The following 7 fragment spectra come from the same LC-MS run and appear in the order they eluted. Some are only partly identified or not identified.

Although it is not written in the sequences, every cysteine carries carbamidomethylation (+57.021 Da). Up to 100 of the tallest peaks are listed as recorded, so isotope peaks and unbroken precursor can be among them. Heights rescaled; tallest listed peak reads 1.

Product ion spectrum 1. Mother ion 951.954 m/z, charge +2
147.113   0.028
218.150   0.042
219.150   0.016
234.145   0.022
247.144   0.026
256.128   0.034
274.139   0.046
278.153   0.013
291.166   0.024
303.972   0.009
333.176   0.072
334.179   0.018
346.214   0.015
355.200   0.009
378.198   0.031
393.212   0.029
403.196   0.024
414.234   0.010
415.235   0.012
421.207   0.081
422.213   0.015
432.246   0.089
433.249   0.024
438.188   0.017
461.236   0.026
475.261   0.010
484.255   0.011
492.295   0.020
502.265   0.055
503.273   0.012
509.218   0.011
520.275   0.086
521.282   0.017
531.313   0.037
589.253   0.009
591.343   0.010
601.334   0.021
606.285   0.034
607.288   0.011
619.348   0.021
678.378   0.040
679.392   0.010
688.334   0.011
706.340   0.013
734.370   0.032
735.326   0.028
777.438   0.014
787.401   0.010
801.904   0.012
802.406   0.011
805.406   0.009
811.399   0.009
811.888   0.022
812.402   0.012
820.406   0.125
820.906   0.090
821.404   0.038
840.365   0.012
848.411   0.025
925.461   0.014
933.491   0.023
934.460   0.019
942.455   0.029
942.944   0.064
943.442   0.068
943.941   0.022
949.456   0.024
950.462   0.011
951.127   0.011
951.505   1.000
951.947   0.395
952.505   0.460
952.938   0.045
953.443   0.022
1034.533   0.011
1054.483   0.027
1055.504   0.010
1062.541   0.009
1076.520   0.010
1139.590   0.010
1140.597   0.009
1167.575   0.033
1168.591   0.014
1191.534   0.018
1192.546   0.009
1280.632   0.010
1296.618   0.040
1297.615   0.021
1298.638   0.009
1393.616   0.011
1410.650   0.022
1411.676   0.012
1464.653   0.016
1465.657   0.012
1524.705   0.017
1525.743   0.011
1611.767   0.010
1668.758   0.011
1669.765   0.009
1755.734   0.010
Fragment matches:
147.113 y1
234.145 y2
291.166 y3
378.198 y4
606.285 y6
735.326 y7
848.411 y8
949.456 y9
1062.541 y10
820.406 y15 2+
840.365 b7
1054.483 b9
1167.575 b10
1296.618 b11
1410.650 b12
1524.705 b13
1668.758 b15
274.139 y3-NH3
589.253 y6-NH3
811.399 y15-H2O 2+
811.888 y15-NH3 2+
1139.590 a10
942.455 parent-H2O 2+
942.944 parent-NH3 2+
607.288 y6 iso1
820.906 y15 2+ iso1
821.404 y15 2+ iso2
943.442 parent-NH3 2+ iso1
943.941 parent-NH3 2+ iso2
950.462 y9 iso1
1140.597 a10 iso1
1297.615 b11 iso1
1669.765 b15 iso1
Putative peptide: FDSGRYNLTLENNSGSK with an M+1 precursor
Match confidence: 99%
Share of listed intensity explained: 23%; Species: Mus musculus

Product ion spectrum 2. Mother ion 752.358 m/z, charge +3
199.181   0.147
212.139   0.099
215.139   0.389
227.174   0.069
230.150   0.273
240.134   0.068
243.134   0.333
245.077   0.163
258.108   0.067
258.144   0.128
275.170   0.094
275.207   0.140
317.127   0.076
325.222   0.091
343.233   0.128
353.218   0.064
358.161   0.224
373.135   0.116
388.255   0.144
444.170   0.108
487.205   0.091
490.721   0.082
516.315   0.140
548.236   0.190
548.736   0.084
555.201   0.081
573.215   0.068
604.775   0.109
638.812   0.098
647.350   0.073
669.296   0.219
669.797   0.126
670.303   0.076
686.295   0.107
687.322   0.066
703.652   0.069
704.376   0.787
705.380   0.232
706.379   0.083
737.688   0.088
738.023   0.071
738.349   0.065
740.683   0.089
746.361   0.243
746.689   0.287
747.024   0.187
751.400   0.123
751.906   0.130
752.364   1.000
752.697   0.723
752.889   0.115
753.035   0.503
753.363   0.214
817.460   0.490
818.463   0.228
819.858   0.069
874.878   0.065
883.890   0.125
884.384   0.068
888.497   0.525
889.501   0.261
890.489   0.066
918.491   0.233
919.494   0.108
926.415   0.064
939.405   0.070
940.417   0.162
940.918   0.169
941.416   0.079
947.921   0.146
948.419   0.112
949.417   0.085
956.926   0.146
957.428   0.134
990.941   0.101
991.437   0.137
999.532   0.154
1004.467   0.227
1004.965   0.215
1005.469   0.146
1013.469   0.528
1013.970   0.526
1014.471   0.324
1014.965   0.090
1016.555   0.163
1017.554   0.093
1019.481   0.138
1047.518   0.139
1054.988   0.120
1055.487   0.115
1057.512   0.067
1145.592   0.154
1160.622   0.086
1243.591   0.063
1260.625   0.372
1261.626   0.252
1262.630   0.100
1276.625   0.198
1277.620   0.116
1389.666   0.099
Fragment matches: no assignments
Putative peptide: unassigned

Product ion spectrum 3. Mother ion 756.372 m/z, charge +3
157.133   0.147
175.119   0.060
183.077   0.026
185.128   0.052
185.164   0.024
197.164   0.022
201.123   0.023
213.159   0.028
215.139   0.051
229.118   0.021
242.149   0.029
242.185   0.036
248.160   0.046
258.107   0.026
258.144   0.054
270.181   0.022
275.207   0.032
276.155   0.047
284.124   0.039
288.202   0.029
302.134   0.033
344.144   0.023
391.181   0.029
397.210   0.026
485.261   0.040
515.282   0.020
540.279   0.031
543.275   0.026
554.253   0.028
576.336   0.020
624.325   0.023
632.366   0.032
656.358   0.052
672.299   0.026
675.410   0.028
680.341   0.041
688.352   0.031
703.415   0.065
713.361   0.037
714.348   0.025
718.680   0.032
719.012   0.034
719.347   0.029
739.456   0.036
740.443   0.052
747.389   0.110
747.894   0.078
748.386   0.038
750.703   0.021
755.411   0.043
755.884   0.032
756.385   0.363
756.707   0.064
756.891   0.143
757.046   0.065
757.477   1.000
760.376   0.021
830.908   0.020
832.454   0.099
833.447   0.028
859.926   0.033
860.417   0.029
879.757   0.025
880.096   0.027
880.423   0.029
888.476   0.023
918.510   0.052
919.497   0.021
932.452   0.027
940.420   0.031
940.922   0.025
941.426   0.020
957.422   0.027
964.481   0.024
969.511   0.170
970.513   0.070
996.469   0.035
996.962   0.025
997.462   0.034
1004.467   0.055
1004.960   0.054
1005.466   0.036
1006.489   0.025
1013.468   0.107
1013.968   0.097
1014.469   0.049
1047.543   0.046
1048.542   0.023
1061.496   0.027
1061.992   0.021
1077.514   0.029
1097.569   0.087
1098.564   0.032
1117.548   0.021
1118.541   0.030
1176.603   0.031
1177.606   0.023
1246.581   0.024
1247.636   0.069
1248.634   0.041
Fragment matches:
275.207 y2
1047.543 y9
1013.468 y17 2+
1077.514 y18 2+
718.680 y18 3+
242.185 b2
554.253 b9 2+
515.282 y4-NH3
258.144 y4-NH3 2+
1004.467 y17-H2O 2+
750.703 parent-NH3 3+
719.012 y18 3+ iso1
719.347 y18 3+ iso2
1004.960 y17-H2O 2+ iso1
1005.466 y17-H2O 2+ iso2
1013.968 y17 2+ iso1
1014.469 y17 2+ iso2
1048.542 y9 iso1
Putative peptide: IKLEQQVDDLEGSLEQEKK and a calcium ion in place of two protons (+37.947 Da), position not fixed by the fragments
Match confidence: 90%

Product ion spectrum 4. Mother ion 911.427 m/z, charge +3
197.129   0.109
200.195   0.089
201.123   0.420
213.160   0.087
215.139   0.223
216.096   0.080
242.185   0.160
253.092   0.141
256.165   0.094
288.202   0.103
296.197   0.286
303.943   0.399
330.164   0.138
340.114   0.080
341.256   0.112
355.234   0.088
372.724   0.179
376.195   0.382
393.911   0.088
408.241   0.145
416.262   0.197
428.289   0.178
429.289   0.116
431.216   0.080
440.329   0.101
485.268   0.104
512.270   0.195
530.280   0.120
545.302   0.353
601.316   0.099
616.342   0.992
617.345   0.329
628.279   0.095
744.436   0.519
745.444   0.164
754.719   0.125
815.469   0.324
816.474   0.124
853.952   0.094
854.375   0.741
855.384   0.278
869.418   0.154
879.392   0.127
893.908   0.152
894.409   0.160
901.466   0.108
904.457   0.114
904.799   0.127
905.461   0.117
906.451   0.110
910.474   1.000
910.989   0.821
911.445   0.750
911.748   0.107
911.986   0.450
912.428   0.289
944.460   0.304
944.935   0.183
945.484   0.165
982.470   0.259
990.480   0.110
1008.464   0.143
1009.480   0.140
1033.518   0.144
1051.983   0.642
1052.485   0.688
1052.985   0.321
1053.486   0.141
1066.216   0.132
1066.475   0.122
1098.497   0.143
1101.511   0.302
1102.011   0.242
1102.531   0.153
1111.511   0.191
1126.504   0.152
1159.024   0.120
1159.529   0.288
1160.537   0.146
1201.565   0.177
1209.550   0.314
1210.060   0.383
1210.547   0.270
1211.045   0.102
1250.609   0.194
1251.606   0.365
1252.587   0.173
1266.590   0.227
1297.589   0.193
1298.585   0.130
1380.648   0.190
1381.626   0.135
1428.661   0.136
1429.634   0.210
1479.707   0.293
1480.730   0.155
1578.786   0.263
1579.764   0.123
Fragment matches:
376.195 y4
628.279 y6
854.375 y8
982.470 y9
1111.511 y10
1297.589 y11
893.908 y16 2+
1008.464 y18 2+
1051.983 y19 2+
1101.511 y20 2+
1159.024 y21 2+
1209.550 y22 2+
201.123 b2
530.280 b5
945.484 b9
296.197 b3-H2O
512.270 b5-H2O
330.164 int(LTD)
431.216 int(TLTD)
855.384 y8 iso1
894.409 y16 2+ iso1
1052.485 y19 2+ iso1
1052.985 y19 2+ iso2
1053.486 y19 2+ iso3
1102.011 y20 2+ iso1
1159.529 y21 2+ iso1
1210.060 y22 2+ iso1
1298.585 y11 iso1
Putative peptide: VTLTDVSQTSASLMWEKPEHDGGSR with an M+1 precursor
Match confidence: 90%
Share of listed intensity explained: 34%; Species: Mus musculus

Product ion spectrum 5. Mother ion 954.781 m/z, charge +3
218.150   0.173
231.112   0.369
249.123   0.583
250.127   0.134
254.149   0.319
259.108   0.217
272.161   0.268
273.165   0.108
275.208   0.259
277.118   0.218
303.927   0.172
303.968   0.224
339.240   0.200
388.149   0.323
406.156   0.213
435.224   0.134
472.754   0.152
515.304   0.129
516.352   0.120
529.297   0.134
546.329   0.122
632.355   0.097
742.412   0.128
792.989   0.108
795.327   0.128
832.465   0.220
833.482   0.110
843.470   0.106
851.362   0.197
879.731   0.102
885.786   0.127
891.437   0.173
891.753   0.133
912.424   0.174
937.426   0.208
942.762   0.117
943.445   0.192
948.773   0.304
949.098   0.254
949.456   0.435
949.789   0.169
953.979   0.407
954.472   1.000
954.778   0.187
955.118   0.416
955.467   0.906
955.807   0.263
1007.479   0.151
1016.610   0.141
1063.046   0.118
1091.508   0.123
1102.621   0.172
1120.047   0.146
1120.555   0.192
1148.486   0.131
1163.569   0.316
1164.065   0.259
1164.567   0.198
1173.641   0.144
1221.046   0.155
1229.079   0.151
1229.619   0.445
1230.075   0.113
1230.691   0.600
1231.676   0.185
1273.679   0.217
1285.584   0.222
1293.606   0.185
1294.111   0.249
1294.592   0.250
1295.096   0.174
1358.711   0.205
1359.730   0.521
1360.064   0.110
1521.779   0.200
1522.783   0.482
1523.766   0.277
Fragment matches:
275.208 y2
516.352 y4
832.465 y7
1016.610 y9
1273.679 y11
1063.046 y18 2+
1120.047 y19 2+
1163.569 y20 2+
1229.079 y21 2+
1293.606 y22 2+
277.118 b2
406.156 b3
851.362 b7
795.327 b13 2+
1294.592 b22 2+
259.108 b2-H2O
388.149 b3-H2O
1285.584 b22-H2O 2+
249.123 a2
948.773 parent-H2O 3+
954.778 parent 3+
250.127 a2 iso1
955.118 parent 3+ iso1
1120.555 y19 2+ iso1
1164.065 y20 2+ iso1
1164.567 y20 2+ iso2
1294.111 y22 2+ iso1
1295.096 b22 2+ iso1
Putative peptide: EFEMSNLQSKIEDEQALGMQLQKK plus a calcium ion in place of two protons (+37.947 Da), site not determined
Match confidence: 40%

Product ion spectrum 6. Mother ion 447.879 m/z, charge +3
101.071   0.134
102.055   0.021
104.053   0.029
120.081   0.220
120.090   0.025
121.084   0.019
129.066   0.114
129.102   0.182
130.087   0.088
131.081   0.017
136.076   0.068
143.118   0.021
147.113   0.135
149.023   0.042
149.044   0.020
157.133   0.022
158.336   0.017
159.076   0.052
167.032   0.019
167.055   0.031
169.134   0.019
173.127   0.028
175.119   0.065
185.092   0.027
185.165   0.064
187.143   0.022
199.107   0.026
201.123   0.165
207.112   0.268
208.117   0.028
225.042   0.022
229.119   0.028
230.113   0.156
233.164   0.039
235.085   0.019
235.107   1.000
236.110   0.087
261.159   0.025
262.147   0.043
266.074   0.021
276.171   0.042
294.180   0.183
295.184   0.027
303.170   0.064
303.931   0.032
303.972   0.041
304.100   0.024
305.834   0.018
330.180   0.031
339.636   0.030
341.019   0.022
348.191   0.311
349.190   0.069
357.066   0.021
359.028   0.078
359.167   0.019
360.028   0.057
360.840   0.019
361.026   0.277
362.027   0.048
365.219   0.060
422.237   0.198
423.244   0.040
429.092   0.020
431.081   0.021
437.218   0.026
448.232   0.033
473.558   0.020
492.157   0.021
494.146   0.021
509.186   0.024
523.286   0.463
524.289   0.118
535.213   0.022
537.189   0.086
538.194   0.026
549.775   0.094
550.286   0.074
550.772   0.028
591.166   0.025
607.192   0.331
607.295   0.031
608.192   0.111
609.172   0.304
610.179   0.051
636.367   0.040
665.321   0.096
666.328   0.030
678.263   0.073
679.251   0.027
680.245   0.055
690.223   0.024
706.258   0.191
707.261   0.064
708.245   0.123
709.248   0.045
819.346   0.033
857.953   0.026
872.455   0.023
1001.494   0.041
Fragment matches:
147.113 y1
294.180 y2
365.219 y3
422.237 y4
523.286 y5
262.147 y5 2+
636.367 y6
872.455 y8
1001.494 y9
549.775 y10 2+
607.295 y11 2+
129.066 b2
607.192 b6
706.258 b7
819.346 b8
129.102 y1-H2O
130.087 y1-NH3
276.171 y2-H2O
348.191 y3-NH3
101.071 a2
230.113 int(TGA)
102.055 imm E
120.081 imm F
121.084 imm F iso1
295.184 y2 iso1
423.244 y4 iso1
524.289 y5 iso1
608.192 b6 iso1
707.261 b7 iso1
Putative peptide: GADPEDVITGAFK + a sodium ion in place of a proton (+21.982 Da) (site open)
Match confidence: 90%

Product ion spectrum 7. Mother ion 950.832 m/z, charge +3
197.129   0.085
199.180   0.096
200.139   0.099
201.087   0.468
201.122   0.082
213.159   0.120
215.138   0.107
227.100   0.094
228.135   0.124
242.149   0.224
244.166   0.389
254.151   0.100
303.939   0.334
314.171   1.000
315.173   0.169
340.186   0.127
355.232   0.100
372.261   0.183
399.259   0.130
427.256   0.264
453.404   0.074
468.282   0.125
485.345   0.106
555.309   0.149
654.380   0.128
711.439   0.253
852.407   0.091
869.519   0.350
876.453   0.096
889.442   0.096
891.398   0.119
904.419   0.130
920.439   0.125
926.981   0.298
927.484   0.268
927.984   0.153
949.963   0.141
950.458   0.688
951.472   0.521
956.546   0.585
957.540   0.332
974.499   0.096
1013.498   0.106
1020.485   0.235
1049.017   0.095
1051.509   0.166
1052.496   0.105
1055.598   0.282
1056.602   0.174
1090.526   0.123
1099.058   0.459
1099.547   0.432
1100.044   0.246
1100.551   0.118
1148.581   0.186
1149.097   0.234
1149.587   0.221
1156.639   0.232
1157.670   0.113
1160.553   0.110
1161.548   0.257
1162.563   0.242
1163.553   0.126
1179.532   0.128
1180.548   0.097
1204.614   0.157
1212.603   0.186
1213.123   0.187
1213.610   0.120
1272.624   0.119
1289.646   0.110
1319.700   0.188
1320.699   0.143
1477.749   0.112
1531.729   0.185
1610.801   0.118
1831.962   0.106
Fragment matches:
244.166 y2
372.261 y3
485.345 y4
711.439 y6
869.519 y8
956.546 y9
1055.598 y10
1156.639 y11
1319.700 y12
1099.058 y21 2+
1148.581 y22 2+
1212.603 y23 2+
201.087 b2
314.171 b3
427.256 b4
555.309 b5
654.380 b6
1020.485 b10
1289.646 b13
1531.729 b15
355.232 y3-NH3
1090.526 y21-NH3 2+
1272.624 b13-NH3
399.259 a4
197.129 int(TL-H2O)
200.139 int(QV-CO)
201.122 int(VT)
215.138 int(TL)
227.100 int(PE)
228.135 int(QV)
242.149 int(IQ)
340.186 int(PEL)
468.282 int(PELK)
315.173 b3 iso1
1056.602 y10 iso1
1320.699 y12 iso1
Putative peptide: AELIQVTAGDPATLEYTVSGTPELKPK with a sodium ion in place of a proton (+21.982 Da); the site is not settled
Match confidence: 90%
Species: Mus musculus

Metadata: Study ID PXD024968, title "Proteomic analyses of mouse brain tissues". The specimen is from Mus musculus. For digestion, trypsin was used. Which instrument and fragmentation? Q Exactive HF and HCD.